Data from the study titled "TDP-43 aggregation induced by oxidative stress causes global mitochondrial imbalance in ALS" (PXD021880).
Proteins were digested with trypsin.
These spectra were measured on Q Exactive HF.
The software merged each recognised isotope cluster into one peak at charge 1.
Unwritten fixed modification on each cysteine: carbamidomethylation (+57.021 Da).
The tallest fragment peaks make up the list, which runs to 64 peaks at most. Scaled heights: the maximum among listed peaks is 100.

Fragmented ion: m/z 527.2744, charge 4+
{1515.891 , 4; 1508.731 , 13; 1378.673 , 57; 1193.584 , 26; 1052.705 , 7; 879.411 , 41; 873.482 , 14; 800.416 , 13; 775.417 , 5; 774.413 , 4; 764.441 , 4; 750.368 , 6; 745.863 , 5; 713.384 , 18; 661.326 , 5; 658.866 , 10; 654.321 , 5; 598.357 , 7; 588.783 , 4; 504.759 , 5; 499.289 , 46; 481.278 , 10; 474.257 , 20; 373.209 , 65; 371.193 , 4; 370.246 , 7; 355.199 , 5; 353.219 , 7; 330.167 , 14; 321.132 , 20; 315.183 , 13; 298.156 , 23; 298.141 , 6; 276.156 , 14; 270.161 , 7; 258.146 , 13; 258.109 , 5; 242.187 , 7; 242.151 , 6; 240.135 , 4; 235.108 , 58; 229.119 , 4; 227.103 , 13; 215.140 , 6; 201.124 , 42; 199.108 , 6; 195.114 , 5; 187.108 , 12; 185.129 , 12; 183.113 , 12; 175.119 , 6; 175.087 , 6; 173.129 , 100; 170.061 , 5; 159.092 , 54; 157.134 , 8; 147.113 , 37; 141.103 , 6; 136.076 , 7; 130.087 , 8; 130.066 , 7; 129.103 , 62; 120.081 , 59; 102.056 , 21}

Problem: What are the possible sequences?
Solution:
#1 KLQEVDSLWKEFETPEK, 0.99

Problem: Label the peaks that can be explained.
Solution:
102.06 Imm-E
120.08 Imm-F
129.10 y1-H2O
130.09 y1-NH3
147.11 y1
159.09 Imm-W
173.13 SL-CO internal
183.11 SL-H2O internal
187.11 y3^2
199.11 TP internal
201.12 SL internal
227.10 PE internal
229.12 y4-NH3^2
242.15 LQ internal
242.19 b2
258.11 QE internal
258.15 y2-H2O
276.16 y2
315.18 WK internal
353.22 b3-NH3
355.20 y3-H2O
370.25 b3
371.19 LQE internal
373.21 y3
474.26 y4
481.28 b4-H2O
499.29 b4
588.78 y9-NH3^2
598.36 b5
713.38 b6
745.86 y12-H2O^2
750.37 y6
800.42 b7
879.41 y7
1193.58 y9
1508.73 y12

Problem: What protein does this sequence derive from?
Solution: Nucleolar protein 58 (Nop58, Q6DFW4), residues 21 to 37.

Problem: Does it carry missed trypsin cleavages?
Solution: Missed cleavage count: 2; located after K1 and K10.

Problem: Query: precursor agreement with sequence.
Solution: Compared with the calculated m/z (527.2743), the error amounts to +0.2 ppm.

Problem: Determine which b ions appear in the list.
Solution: b2, b3, b4, b5, b6 and b7.